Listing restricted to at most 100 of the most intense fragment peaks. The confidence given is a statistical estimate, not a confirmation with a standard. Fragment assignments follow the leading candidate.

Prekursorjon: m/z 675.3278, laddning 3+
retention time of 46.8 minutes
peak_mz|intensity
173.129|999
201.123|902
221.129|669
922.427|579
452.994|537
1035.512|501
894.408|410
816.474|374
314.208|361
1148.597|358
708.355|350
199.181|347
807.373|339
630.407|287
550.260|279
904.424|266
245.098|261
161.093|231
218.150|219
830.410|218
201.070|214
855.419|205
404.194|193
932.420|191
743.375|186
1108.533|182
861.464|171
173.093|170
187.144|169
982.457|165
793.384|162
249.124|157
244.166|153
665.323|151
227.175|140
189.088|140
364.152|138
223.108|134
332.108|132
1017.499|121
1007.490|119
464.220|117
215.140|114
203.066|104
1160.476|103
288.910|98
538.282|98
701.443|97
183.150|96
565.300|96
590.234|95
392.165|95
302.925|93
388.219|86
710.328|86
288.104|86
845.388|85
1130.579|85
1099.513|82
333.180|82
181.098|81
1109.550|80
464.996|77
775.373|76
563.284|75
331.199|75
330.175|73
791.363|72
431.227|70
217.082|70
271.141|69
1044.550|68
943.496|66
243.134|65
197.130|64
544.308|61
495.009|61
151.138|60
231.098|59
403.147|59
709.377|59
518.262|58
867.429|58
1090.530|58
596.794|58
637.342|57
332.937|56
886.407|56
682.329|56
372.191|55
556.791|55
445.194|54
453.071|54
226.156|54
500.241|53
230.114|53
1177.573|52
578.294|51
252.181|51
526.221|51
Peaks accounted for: 218.150 y2 +AK; 333.180 y3 +D; 464.220 y4 +M; 563.284 y5 +V; 710.328 y6 +M(ox); 807.373 y7 +P; 404.194 y7++; 894.408 y8 +S; 1007.490 y9 +I; 1108.533 y10 +T; 230.114 b3 +AAS; 1017.499 b9; 1130.579 b10 +I; 201.123 y2-NH3; 743.375 y7-CH4SO; 372.191 y7-CH4SO++; 830.410 y8-CH4SO; 943.496 y9-CH4SO; 1090.530 y10-H2O; 500.241 b9-H2O++; 556.791 b10-H2O++
Rank 1: AASDELSK(gg)TISPM(ox)VMDAK, probability 0.98
Modified residues: a diglycine remnant of ubiquitin on K8 and oxidation on M13
Chemical formula: C83H142N22O32S2
Monoisotopic mass: 2022.9602 Da
Backbone bonds with an ion: 10 of 17
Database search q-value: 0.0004
Protein: Vinculin (VCL, P18206)
Residues: 785-802
Species: Homo sapiens
Stretches of unproven order: A1-S3, D4-K8, A17-K18

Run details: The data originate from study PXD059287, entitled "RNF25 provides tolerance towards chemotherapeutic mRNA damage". The sample derives from Homo sapiens. Sample details: strain: HAP1; material: cells; dose: 5 µM; time: 4 hours; extract: diGly (ubiquitin remnant) peptide enrichment. Proteins were digested with trypsin. The peptide ions were fragmented by HCD; the mass spectrometer was Q Exactive Plus.